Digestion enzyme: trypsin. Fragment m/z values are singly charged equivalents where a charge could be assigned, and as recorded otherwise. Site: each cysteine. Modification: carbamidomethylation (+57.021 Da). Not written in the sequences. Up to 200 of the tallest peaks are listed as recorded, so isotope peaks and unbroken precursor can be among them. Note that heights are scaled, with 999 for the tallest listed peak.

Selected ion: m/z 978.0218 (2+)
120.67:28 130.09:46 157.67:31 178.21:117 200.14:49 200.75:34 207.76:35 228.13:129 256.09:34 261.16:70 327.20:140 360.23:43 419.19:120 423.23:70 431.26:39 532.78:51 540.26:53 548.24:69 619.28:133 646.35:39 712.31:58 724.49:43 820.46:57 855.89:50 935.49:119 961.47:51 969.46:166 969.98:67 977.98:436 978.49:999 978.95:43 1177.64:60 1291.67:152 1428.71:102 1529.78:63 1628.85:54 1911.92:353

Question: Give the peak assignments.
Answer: 423.23 y3, 1428.71 y12, 1529.78 y13, 1628.85 y14, 228.13 b2, 327.20 b3, 532.78 b10^2+, 1177.64 b11, 1291.67 b12, 646.35 b12^2+, 130.09 y1-NH3, 200.14 a2

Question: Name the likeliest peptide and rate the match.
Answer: NLVVTHSNQALNQLFEK - 99%

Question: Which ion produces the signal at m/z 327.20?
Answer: Peak m/z 327.20 -> b3: the first 3 residues (NLV), charge 1+.